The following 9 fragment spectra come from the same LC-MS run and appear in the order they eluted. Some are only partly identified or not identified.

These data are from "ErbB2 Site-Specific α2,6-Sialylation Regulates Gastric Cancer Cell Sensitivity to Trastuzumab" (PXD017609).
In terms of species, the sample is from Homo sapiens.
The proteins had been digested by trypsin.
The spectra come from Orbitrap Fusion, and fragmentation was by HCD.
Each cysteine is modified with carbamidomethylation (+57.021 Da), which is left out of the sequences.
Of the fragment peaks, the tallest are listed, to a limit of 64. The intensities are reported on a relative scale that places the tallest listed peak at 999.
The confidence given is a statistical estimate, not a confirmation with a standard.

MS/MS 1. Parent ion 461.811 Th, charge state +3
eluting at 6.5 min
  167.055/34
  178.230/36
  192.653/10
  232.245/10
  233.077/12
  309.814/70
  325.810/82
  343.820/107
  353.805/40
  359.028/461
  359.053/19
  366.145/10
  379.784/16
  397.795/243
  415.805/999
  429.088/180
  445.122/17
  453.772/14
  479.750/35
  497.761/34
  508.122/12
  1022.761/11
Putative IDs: none found

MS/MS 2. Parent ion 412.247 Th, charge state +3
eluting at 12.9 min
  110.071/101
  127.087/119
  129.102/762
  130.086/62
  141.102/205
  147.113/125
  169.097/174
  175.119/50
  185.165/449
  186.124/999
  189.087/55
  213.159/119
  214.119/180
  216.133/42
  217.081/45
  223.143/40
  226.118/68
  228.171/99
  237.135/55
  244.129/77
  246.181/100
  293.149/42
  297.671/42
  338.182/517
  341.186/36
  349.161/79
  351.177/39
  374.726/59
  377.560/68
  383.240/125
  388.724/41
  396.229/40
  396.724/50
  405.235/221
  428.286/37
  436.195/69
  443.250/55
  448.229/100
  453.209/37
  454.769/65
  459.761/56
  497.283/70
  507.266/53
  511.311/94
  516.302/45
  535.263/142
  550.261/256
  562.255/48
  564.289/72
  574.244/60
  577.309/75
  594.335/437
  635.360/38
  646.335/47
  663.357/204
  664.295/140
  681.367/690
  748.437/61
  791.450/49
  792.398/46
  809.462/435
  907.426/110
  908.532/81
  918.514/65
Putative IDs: {"NVLVKSPNHVK": "99%"}
Monoisotopic mass: 1233.7194 Da | Share of listed intensity explained: 68% | Bond coverage: 9 of 10
Ion assignments:
  110.071/101 H immonium
  127.087/119 n/a
  129.102/762 y1-H2O+
  130.086/62 y1-NH3+
  141.102/205 n/a
  147.113/125 y1+
  169.097/174 n/a
  175.119/50 n/a
  185.165/449 int VL-CO
  186.124/999 a2+
  189.087/55 n/a
  213.159/119 int VL
  214.119/180 b2+
  216.133/42 int KS
  217.081/45 n/a
  223.143/40 n/a
  226.118/68 n/a
  228.171/99 y2-H2O+
  237.135/55 int HV
  244.129/77 n/a
  246.181/100 y2+
  293.149/42 n/a
  297.671/42 y5++
  338.182/517 n/a
  341.186/36 y6++
  349.161/79 int PNH
  351.177/39 int NHV
  374.726/59 n/a
  377.560/68 n/a
  383.240/125 y3+
  388.724/41 n/a
  396.229/40 y7-H2O++
  396.724/50 y7-NH3++
  405.235/221 y7++
  428.286/37 int LVKS
  436.195/69 int SPNH
  443.250/55 n/a
  448.229/100 int PNHV
  453.209/37 n/a
  454.769/65 y8++
  459.761/56 n/a
  497.283/70 y4+
  507.266/53 n/a
  511.311/94 y9++
  516.302/45 n/a
  535.263/142 n/a
  550.261/256 n/a
  562.255/48 n/a
  564.289/72 n/a
  574.244/60 n/a
  577.309/75 y5-NH3+
  594.335/437 y5+
  635.360/38 n/a
  646.335/47 n/a
  663.357/204 y6-H2O+
  664.295/140 n/a
  681.367/690 y6+
  748.437/61 n/a
  791.450/49 y7-H2O+
  792.398/46 n/a
  809.462/435 y7+
  907.426/110 n/a
  908.532/81 y8+
  918.514/65 n/a

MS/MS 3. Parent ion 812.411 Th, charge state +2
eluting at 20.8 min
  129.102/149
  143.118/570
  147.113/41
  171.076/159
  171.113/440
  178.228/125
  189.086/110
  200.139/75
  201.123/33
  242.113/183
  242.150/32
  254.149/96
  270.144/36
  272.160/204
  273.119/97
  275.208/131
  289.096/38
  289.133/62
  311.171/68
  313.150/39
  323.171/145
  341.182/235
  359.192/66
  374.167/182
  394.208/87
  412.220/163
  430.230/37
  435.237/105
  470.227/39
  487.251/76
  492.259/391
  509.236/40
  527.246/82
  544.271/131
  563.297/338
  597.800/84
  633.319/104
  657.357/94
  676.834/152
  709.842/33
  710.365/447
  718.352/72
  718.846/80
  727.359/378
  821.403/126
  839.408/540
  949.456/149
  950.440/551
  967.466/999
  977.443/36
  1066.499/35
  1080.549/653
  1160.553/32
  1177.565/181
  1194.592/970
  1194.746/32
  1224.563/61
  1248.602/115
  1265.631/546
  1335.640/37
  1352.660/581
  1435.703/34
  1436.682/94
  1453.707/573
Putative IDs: {"AVTSANIQEFAGCKK": "99%"}
Monoisotopic mass: 1622.8086 Da | Share of listed intensity explained: 91% | Bond coverage: 13 of 14 | Protein's organism: Homo sapiens
Ion assignments:
  129.102/149 y1-H2O+
  143.118/570 a2+
  147.113/41 y1+
  171.076/159 int TS-H2O
  171.113/440 b2+
  178.228/125 n/a
  189.086/110 int TS
  200.139/75 n/a
  201.123/33 int VT
  242.113/183 n/a
  242.150/32 int IQ
  254.149/96 b3-H2O+
  270.144/36 n/a
  272.160/204 b3+
  273.119/97 int SAN
  275.208/131 y2+
  289.096/38 int AGC
  289.133/62 int CK
  311.171/68 n/a
  313.150/39 n/a
  323.171/145 n/a
  341.182/235 b4-H2O+
  359.192/66 b4+
  374.167/182 int TSAN
  394.208/87 n/a
  412.220/163 b5-H2O+
  430.230/37 b5+
  435.237/105 y3+
  470.227/39 n/a
  487.251/76 n/a
  492.259/391 y4+
  509.236/40 n/a
  527.246/82 b6-NH3+
  544.271/131 b6+
  563.297/338 y5+
  597.800/84 y10++
  633.319/104 y11++
  657.357/94 b7+
  676.834/152 y12++
  709.842/33 n/a
  710.365/447 y6+
  718.352/72 y13-H2O++
  718.846/80 y13-NH3++
  727.359/378 y13++
  821.403/126 y7-H2O+
  839.408/540 y7+
  949.456/149 y8-H2O+
  950.440/551 y8-NH3+
  967.466/999 y8+
  977.443/36 n/a
  1066.499/35 n/a
  1080.549/653 y9+
  1160.553/32 n/a
  1177.565/181 y10-NH3+
  1194.592/970 y10+
  1194.746/32 n/a
  1224.563/61 n/a
  1248.602/115 y11-NH3+
  1265.631/546 y11+
  1335.640/37 y12-NH3+
  1352.660/581 y12+
  1435.703/34 y13-H2O+
  1436.682/94 y13-NH3+
  1453.707/573 y13+

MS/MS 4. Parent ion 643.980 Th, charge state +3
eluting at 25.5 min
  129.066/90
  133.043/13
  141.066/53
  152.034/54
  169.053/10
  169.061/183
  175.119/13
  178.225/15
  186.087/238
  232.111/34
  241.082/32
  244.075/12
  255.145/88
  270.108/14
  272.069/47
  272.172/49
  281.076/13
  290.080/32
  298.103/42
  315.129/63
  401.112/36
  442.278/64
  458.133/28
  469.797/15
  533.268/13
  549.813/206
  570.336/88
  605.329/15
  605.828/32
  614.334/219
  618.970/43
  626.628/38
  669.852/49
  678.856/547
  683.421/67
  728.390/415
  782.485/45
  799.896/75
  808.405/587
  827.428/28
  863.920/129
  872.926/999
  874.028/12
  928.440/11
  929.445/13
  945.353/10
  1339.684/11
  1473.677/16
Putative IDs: {"GQECVEECRVLQGLPR": "99%"}
Monoisotopic mass: 1928.9197 Da | Share of listed intensity explained: 88% | Bond coverage: 13 of 15 | Protein's organism: Homo sapiens
Ion assignments:
  129.066/90 n/a
  133.043/13 C(cam) immonium
  141.066/53 n/a
  152.034/54 n/a
  169.053/10 n/a
  169.061/183 b2-NH3+
  175.119/13 y1+
  178.225/15 n/a
  186.087/238 b2+
  232.111/34 n/a
  241.082/32 n/a
  244.075/12 n/a
  255.145/88 y2-NH3+
  270.108/14 n/a
  272.069/47 int EC-H2O
  272.172/49 y2+
  281.076/13 n/a
  290.080/32 int EC
  298.103/42 b3-NH3+
  315.129/63 b3+
  401.112/36 n/a
  442.278/64 y4+
  458.133/28 b4-NH3+
  469.797/15 y8++
  533.268/13 n/a
  549.813/206 y9++
  570.336/88 y5+
  605.329/15 y10-H2O++
  605.828/32 n/a
  614.334/219 y10++
  618.970/43 n/a
  626.628/38 n/a
  669.852/49 y11-H2O++
  678.856/547 y11++
  683.421/67 y6+
  728.390/415 y12++
  782.485/45 y7+
  799.896/75 y13-NH3++
  808.405/587 y13++
  827.428/28 n/a
  863.920/129 y14-H2O++
  872.926/999 y14++
  874.028/12 n/a
  928.440/11 y15-NH3++
  929.445/13 n/a
  945.353/10 n/a
  1339.684/11 y11-NH3+
  1473.677/16 n/a

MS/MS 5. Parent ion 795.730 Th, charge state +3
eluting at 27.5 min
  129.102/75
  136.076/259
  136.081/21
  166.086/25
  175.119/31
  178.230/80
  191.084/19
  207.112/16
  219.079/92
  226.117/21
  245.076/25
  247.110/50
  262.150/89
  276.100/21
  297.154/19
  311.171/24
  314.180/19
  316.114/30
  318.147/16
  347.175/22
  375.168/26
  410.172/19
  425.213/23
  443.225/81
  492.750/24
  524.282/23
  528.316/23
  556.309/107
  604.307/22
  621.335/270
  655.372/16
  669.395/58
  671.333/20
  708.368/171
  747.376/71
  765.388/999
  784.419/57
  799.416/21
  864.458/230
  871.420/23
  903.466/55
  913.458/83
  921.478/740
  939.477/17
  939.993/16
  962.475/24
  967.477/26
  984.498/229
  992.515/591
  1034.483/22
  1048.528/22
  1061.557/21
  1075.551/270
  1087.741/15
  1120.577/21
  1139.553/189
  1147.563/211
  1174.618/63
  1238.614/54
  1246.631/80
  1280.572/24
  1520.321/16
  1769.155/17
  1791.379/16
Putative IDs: {"ANKEILDEAYVM(+15.99)AGVGSPYVSR": "99%"}
Monoisotopic mass: 2384.1682 Da | Share of listed intensity explained: 91% | Bond coverage: 18 of 21 | Protein's organism: Homo sapiens
Ion assignments:
  129.102/75 n/a
  136.076/259 Y immonium
  136.081/21 n/a
  166.086/25 n/a
  175.119/31 y1+
  178.230/80 n/a
  191.084/19 int M(+15.99)A-CO
  207.112/16 n/a
  219.079/92 int M(+15.99)A
  226.117/21 n/a
  245.076/25 int DE
  247.110/50 int VM(+15.99)
  262.150/89 y2+
  276.100/21 int M(+15.99)AG
  297.154/19 b3-NH3+
  311.171/24 y5++
  314.180/19 b3+
  316.114/30 int DEA
  318.147/16 int VM(+15.99)A
  347.175/22 n/a
  375.168/26 int VM(+15.99)AG
  410.172/19 int YVM(+15.99)
  425.213/23 b4-H2O+
  443.225/81 b4+
  492.750/24 b9++
  524.282/23 y4+
  528.316/23 a5+
  556.309/107 b5+
  604.307/22 y5-NH3+
  621.335/270 y5+
  655.372/16 n/a
  669.395/58 b6+
  671.333/20 n/a
  708.368/171 y6+
  747.376/71 y7-H2O+
  765.388/999 y7+
  784.419/57 b7+
  799.416/21 n/a
  864.458/230 y8+
  871.420/23 n/a
  903.466/55 y9-H2O+
  913.458/83 b8+
  921.478/740 y9+
  939.477/17 n/a
  939.993/16 n/a
  962.475/24 n/a
  967.477/26 b9-NH3+
  984.498/229 b9+
  992.515/591 y10+
  1034.483/22 n/a
  1048.528/22 n/a
  1061.557/21 n/a
  1075.551/270 y11-CH4SO+
  1087.741/15 n/a
  1120.577/21 n/a
  1139.553/189 y11+
  1147.563/211 b10+
  1174.618/63 y12-CH4SO+
  1238.614/54 y12+
  1246.631/80 b11+
  1280.572/24 n/a
  1520.321/16 n/a
  1769.155/17 n/a
  1791.379/16 n/a

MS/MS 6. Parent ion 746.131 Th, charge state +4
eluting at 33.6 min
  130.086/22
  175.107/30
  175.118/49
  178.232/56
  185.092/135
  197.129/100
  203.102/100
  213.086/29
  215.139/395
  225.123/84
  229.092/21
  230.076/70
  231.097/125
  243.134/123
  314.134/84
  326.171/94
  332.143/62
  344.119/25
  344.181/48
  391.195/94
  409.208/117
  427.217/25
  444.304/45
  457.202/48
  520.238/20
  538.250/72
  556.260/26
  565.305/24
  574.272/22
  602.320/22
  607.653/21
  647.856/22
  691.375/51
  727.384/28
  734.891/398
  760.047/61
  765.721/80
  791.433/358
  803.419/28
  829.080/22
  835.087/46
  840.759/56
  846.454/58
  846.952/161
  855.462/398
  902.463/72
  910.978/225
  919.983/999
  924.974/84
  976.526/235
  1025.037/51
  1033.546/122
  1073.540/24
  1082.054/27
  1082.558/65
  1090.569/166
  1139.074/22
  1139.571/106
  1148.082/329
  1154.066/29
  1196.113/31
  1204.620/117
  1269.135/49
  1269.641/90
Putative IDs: {"ELTTEIDNNIEQISSYKSEITELRR": "99%"}
Monoisotopic mass: 2980.4989 Da | Share of listed intensity explained: 86% | Bond coverage: 16 of 24 | Protein's organism: Homo sapiens
Ion assignments:
  130.086/22 n/a
  175.107/30 int TT-CO
  175.118/49 y1+
  178.232/56 n/a
  185.092/135 int TT-H2O
  197.129/100 n/a
  203.102/100 int TT
  213.086/29 int TE-H2O
  215.139/395 a2+
  225.123/84 b2-H2O+
  229.092/21 int NN
  230.076/70 int DN
  231.097/125 int TE
  243.134/123 b2+
  314.134/84 int TTE-H2O
  326.171/94 b3-H2O+
  332.143/62 int TTE
  344.119/25 int DNN
  344.181/48 b3+
  391.195/94 n/a
  409.208/117 n/a
  427.217/25 b4-H2O+
  444.304/45 y3+
  457.202/48 int IDNN
  520.238/20 n/a
  538.250/72 n/a
  556.260/26 b5-H2O+
  565.305/24 n/a
  574.272/22 b5+
  602.320/22 n/a
  607.653/21 n/a
  647.856/22 y10++
  691.375/51 y11++
  727.384/28 y18+++
  734.891/398 y12++
  760.047/61 n/a
  765.721/80 y19+++
  791.433/358 y13++
  803.419/28 y20+++
  829.080/22 n/a
  835.087/46 n/a
  840.759/56 n/a
  846.454/58 y14-H2O++
  846.952/161 y14-NH3++
  855.462/398 y14++
  902.463/72 n/a
  910.978/225 y15-H2O++
  919.983/999 y15++
  924.974/84 n/a
  976.526/235 y16++
  1025.037/51 y17-NH3++
  1033.546/122 y17++
  1073.540/24 n/a
  1082.054/27 y18-NH3++
  1082.558/65 y18-NH3++ 13C
  1090.569/166 y18++
  1139.074/22 y19-H2O++
  1139.571/106 y19-NH3++
  1148.082/329 y19++
  1154.066/29 n/a
  1196.113/31 y20-NH3++
  1204.620/117 y20++
  1269.135/49 y21++
  1269.641/90 y21++ 13C

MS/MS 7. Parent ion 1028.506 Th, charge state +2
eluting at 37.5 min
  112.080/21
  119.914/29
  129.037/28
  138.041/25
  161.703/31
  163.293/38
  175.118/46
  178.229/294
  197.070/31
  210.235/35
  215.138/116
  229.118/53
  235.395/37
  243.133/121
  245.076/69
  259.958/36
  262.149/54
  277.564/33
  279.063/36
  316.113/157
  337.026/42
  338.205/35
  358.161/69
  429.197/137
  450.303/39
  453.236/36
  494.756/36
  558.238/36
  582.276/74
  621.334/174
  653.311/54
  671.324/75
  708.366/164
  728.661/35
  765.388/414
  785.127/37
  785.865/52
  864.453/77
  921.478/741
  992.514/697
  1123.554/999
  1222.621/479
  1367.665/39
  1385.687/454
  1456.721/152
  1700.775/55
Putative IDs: {"EILDEAYVMAGVGSPYVSR": "99%"}
Monoisotopic mass: 2054.9983 Da | Share of listed intensity explained: 85% | Bond coverage: 13 of 18 | Protein's organism: Homo sapiens
Ion assignments:
  112.080/21 n/a
  119.914/29 n/a
  129.037/28 n/a
  138.041/25 n/a
  161.703/31 n/a
  163.293/38 n/a
  175.118/46 y1+
  178.229/294 n/a
  197.070/31 n/a
  210.235/35 n/a
  215.138/116 a2+
  229.118/53 int LD
  235.395/37 n/a
  243.133/121 b2+
  245.076/69 int DE
  259.958/36 n/a
  262.149/54 y2+
  277.564/33 n/a
  279.063/36 n/a
  316.113/157 int DEA
  337.026/42 n/a
  338.205/35 b3-H2O+
  358.161/69 int LDE
  429.197/137 int LDEA
  450.303/39 n/a
  453.236/36 b4-H2O+
  494.756/36 n/a
  558.238/36 n/a
  582.276/74 b5-H2O+
  621.334/174 y5+
  653.311/54 b6-H2O+
  671.324/75 b6+
  708.366/164 y6+
  728.661/35 n/a
  765.388/414 y7+
  785.127/37 n/a
  785.865/52 n/a
  864.453/77 y8+
  921.478/741 y9+
  992.514/697 y10+
  1123.554/999 y11+
  1222.621/479 y12+
  1367.665/39 y13-H2O+
  1385.687/454 y13+
  1456.721/152 y14+
  1700.775/55 n/a

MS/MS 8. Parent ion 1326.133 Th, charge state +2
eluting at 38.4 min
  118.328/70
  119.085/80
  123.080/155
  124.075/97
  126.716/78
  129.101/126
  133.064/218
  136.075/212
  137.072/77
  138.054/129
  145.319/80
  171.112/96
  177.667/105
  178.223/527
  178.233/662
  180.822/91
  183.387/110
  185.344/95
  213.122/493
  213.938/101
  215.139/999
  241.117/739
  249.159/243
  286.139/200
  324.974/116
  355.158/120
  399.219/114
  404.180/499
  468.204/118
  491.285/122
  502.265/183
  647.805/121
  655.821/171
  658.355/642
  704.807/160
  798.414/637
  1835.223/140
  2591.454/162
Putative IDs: none found

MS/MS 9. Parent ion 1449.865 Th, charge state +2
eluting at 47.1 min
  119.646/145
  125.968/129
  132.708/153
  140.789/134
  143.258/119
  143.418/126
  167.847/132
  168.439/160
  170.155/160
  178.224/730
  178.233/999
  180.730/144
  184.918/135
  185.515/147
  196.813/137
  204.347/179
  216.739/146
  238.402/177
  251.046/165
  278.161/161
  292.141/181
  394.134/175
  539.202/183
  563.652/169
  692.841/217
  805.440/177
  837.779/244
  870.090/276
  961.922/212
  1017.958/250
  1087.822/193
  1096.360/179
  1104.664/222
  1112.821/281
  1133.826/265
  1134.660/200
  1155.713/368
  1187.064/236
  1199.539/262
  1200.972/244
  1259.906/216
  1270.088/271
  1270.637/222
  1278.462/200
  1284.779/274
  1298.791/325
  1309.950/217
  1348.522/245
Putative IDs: not identified